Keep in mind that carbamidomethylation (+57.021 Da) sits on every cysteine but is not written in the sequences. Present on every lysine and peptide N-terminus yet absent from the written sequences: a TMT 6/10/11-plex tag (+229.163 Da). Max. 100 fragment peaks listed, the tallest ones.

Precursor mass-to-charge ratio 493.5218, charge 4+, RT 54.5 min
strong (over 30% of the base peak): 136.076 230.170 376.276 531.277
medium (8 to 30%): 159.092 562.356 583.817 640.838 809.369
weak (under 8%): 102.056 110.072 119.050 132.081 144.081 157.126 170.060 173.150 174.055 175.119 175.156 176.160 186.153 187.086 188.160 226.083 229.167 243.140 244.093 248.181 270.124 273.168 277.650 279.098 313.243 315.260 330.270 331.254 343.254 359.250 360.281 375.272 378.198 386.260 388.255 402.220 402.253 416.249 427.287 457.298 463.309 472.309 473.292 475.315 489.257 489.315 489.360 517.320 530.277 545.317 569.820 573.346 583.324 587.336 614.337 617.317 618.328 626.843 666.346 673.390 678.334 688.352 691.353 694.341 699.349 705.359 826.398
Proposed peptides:
  WDYDKNEWK [confident, 99%]
Chemical formula: C84[13C]12H138N17[15N]3O24 | Monoisotopic mass: 1970.0506 Da | Precursor error: +3.8 ppm | Intensity explained: 75% | Bonds covered: 8 of 8 | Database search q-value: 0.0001 | Source protein: Cytochrome c oxidase subunit 4 isoform 1, mitochondrial (Cox4i1, P19783) | Protein's organism: Mus musculus | Order taken from the database: none
Ions assigned: 376.276 y1 | 562.356 y2 | 416.249 b1 | 531.277 b2 | 694.341 b3 | 809.369 b4 | 583.817 b5^2 | 640.838 b6^2 | 705.359 b7^2 | 359.250 y1-NH3 | 273.168 y2-NH3^2 | 673.390 y3-H2O | 573.346 y5-NH3^2 | 388.255 a1 | 666.346 a3 | 226.083 int NE-H2O | 244.093 int NE | 279.098 int DY | 472.309 int KN | 473.292 int DK | 587.336 int DKN | 102.056 imm E | 136.076 imm Y | 159.092 imm W | 230.170 cleaved tag

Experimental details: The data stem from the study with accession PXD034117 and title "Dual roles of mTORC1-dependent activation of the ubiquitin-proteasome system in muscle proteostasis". The material is from Mus musculus. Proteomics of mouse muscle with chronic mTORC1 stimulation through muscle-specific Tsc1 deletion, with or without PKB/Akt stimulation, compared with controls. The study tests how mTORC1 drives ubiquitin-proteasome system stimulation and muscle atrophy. The sample: material: skeletal muscle. The enzyme used for digestion was trypsin. Spectrometer: Q Exactive HF.